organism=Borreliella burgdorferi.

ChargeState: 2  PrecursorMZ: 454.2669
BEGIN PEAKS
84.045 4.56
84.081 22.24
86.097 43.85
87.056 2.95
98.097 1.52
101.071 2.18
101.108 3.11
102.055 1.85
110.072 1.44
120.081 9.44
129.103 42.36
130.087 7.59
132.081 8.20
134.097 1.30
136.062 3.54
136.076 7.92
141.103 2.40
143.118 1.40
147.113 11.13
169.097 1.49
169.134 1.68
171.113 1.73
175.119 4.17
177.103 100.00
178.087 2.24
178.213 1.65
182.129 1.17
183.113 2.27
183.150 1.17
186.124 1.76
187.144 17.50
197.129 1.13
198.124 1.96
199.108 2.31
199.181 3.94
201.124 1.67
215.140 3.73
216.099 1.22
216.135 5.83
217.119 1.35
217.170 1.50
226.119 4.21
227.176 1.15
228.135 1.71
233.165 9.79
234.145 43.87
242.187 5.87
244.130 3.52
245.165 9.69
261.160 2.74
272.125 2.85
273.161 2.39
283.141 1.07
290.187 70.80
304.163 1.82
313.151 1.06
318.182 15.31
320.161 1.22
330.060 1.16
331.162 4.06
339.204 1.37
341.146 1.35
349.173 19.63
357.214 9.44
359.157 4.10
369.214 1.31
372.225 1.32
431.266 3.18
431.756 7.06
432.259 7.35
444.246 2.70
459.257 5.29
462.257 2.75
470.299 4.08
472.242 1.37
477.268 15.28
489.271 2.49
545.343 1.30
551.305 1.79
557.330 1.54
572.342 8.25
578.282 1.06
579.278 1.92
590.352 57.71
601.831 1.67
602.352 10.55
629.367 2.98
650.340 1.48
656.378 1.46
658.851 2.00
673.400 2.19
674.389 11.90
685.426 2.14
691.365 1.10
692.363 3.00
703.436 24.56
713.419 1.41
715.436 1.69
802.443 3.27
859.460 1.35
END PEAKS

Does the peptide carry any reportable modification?
Yes, the peptide carries acetylation on the N-terminus.

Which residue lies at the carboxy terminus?
Lysine, written K.

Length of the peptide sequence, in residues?
Number of residues: 7.

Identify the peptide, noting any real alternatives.
(ac)-FKIKDSK
Match confidence: 0.99
Lower-ranked matches: none found

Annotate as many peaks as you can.
84.081 immonium K-NH3; 86.097 immonium L/I; 101.108 immonium K; 120.081 immonium F; 129.103 y1-H2O; 130.087 y1-NH3; 147.113 y1; 216.135 y2-H2O; 217.119 y2-NH3; 234.145 y2; 242.187 int KI; 244.130 int KD; 290.187 a2; 318.182 b2; 331.162 y3-H2O; 349.173 y3; 357.214 int IKD; 431.266 b3; 444.246 int IKDS; 459.257 y4-H2O; 477.268 y4; 572.342 y5-H2O; 590.352 y5; 656.378 b5-H2O; 674.389 b5